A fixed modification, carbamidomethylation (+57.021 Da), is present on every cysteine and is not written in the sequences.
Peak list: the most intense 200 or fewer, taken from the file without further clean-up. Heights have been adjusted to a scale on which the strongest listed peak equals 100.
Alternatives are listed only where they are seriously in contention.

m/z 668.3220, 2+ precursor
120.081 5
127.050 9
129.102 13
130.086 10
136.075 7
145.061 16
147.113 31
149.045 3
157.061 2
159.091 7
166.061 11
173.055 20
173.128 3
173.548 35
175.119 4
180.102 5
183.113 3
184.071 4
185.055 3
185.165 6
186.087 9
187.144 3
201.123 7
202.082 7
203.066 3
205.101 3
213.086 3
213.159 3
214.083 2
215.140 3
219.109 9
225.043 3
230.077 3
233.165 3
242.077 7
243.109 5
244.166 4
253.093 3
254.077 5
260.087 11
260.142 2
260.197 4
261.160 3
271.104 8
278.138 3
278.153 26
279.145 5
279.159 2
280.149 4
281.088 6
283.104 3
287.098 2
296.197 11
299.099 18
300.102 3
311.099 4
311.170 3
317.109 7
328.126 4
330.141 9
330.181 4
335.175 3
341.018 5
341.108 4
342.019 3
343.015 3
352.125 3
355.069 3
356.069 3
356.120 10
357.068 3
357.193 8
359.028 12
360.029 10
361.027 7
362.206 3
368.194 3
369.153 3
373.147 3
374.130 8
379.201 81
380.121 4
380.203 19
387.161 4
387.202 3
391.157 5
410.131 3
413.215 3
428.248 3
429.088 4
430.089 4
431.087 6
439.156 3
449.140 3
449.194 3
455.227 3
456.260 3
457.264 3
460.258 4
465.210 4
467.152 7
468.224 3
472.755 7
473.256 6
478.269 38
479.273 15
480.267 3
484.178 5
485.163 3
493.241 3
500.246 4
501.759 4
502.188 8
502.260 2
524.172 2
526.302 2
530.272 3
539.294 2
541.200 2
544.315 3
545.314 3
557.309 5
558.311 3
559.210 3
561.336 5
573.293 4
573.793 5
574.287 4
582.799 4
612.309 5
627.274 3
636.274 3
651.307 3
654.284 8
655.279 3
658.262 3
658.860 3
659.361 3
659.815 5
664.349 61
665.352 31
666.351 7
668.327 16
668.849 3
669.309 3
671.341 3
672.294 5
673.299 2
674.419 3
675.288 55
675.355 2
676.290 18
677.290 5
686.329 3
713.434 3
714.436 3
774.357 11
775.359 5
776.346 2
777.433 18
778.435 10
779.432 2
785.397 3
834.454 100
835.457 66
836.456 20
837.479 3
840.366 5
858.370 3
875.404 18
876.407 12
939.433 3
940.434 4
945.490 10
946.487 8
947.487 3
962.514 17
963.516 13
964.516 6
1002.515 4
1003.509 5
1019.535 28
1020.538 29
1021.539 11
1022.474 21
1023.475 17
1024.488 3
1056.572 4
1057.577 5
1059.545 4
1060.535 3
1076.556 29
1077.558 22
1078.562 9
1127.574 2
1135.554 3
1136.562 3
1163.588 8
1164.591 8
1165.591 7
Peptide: GDSGGQGLWVTMK
Confidence: confident, 99%
Mods: none
Formula: C57H90N16O19S
Monoisotopic mass: 1334.6289 Da
Bonds covered: 11 of 12
From protein: Dedicator of cytokinesis protein 2 (Dock2, Q8C3J5)
Position in protein: 372-384
Taxon: Mus musculus
Neutral mass: 1334.629 Da
Residues the ladder does not order: G1-D2
Peak assignments: 834.454 -> y7, 379.201 -> y3, 835.457 -> y7 13C, 664.349 -> y5, 478.269 -> y4, 665.352 -> y5 13C, 147.113 -> y1, 1020.538 -> y9 13C, 1076.556 -> y10, 1019.535 -> y9, 278.153 -> y2, 1077.558 -> y10 13C, 173.055 -> b2, 836.456 -> y7 13C2, 380.203 -> y3 13C, 777.433 -> y6, 299.099 -> b4-H2O, 962.514 -> y8, 145.061 -> a2, 479.273 -> y4 13C, 129.102 -> y1-H2O, 963.516 -> y8 13C, 1021.539 -> y9 13C2, 260.087 -> b3, 130.086 -> y1-NH3, 356.120 -> b5-H2O, 778.435 -> y6 13C, 945.490 -> y8-NH3, 186.087 -> internal GQ, 330.141 -> internal SGGQ, 1078.562 -> y10 13C2, 374.130 -> b5, 946.487 -> y8-NH3 13C, 1163.588 -> y11, 357.193 -> internal GLW, 1164.591 -> y11 13C, 654.284 -> b8-H2O, 502.188 -> b6, 666.351 -> y5 13C2, 159.091 -> immonium W, 317.109 -> b4, 201.123 -> internal VT, 472.755 -> y8-H2O 2+, 242.077 -> b3-H2O, 202.082 -> internal SGG, 1165.591 -> y11 13C2, 473.256 -> y8-H2O 2+ 13C, 964.516 -> y8 13C2, 484.178 -> b6-H2O, 243.109 -> internal GGQ, 573.793 -> y11-H2O 2+ 13C, 672.294 -> b8, 840.366 -> b9-H2O, 659.815 -> precursor-NH3 2+, 501.759 -> y9-NH3 2+, 573.293 -> y11-H2O 2+, 1002.515 -> y9-NH3, 460.258 -> y4-H2O, 184.071 -> internal SGG-H2O, 456.260 -> internal GLWV, 858.370 -> b9, 947.487 -> y8-NH3 13C2, 183.113 -> internal VT-H2O, 559.210 -> b7, 300.102 -> b4-H2O 13C, 485.163 -> b6-NH3, 203.066 -> internal DS, 173.128 -> internal VT-CO, 530.272 -> y10-NH3 2+, 939.433 -> b10-H2O, 387.202 -> internal WVT, 185.055 -> internal DS-H2O, 673.299 -> b8 13C, 279.159 -> y2 13C, 541.200 -> b7-H2O, 260.142 -> y2-H2O, 502.260 -> y9-NH3 2+ 13C, 779.432 -> y6 13C2

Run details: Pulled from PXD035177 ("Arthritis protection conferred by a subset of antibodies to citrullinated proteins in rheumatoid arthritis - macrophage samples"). Taxon: Mus musculus. Conditions of this sample: material: macrophage protein extract; treatment: LPS stimulation overnight; dose: 500 ng/ml LPS; extract: immunoprecipitation with biotinylated monoclonal antibody. The protein sample was treated with trypsin for digestion. Acquisition details: instrument Orbitrap Fusion Lumos, fragmentation HCD.